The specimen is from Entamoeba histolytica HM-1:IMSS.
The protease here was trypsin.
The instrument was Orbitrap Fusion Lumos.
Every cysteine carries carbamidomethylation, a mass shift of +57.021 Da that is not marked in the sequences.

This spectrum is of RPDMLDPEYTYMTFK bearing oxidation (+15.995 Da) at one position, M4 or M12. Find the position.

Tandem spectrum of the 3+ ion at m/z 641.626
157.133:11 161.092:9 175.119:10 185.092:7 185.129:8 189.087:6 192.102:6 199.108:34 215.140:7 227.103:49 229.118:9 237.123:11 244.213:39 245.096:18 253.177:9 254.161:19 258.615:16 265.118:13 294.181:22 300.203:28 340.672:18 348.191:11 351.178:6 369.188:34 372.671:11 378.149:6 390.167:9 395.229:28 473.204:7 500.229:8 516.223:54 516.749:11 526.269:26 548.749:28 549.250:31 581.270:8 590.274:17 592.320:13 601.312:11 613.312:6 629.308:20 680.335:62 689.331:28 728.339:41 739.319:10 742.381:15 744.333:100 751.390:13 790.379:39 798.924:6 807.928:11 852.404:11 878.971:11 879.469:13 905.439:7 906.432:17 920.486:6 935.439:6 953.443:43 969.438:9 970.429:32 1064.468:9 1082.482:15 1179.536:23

With the modification at M4, the peptide reads RPDM(ox)LDPEYTYMTFK. Looking at b4 at 516.223, b6 at 744.333 and y7 at 953.443, the match is with M4, not with M12.

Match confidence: high
Peaks accounted for: 199.108 -> internal PE-CO, 227.103 -> internal PE, 229.118 -> internal LD, 237.123 -> internal YT-CO, 254.161 -> b2, 258.615 -> b4²⁺, 265.118 -> internal YT, 294.181 -> y2, 351.178 -> b3-H2O, 369.188 -> b3, 372.671 -> b6²⁺, 390.167 -> internal PEY, 395.229 -> y3, 473.204 -> internal PDM(ox)L, 516.223 -> b4, 526.269 -> y4, 581.270 -> y9-H2O²⁺, 590.274 -> y9²⁺, 601.312 -> a5, 629.308 -> b5, 680.335 -> b6-CH4SO, 689.331 -> y5, 744.333 -> b6, 790.379 -> y6, 906.432 -> b8-CH4SO, 935.439 -> y7-H2O, 953.443 -> y7, 970.429 -> b8, 1064.468 -> y8-H2O, 1082.482 -> y8, 1179.536 -> y9